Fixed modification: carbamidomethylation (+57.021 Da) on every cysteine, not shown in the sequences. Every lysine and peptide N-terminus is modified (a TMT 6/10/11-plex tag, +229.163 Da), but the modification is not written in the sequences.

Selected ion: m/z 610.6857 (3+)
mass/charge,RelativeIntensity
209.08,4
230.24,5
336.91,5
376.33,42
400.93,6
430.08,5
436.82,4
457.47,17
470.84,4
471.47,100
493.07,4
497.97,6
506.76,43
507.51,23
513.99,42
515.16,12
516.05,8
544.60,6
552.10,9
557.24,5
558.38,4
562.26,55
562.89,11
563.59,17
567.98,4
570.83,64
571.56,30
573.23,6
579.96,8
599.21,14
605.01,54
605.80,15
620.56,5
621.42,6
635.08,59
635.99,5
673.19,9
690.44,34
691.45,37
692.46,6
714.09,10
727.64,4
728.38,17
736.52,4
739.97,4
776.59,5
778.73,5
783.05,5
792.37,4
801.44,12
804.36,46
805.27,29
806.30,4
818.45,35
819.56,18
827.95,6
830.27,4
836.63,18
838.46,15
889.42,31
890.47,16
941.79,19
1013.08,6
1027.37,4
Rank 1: LSNFLHAQQWK
Probability: 99%
Close rivals: none
Mods: only the fixed ones; Calculated monoisotopic mass: 1829.0354 Da; Mass error: -0.1 ppm; Cleavages seen: 7 of 10; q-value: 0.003; Measured neutral mass: 1829.035 Da; Residues the ladder does not order: L1-F4
Peak labels:
376.33,y1
471.47,b6^2
506.76,b7^2
513.99,y6^2
562.26,y2
605.01,parent-18^3
635.08,b9^2
690.44,y3
691.45,b4
692.46,b4+i
728.38,b10^2
801.44,y4-17
804.36,b5
805.27,b5+i
818.45,y4
819.56,y4+i
889.42,y5
890.47,y5+i

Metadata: Species listed for the study: Homo sapiens and Mus musculus. The sample: material: sorted blood reticulocytes; method: TMT multiplexed, SPS-MS3 with FAIMS; fraction: BPRP fraction 11. enzyme=trypsin. The technique used to fragment the peptides was CID. Fragment masses are of low resolution, good to about 0.5 m/z.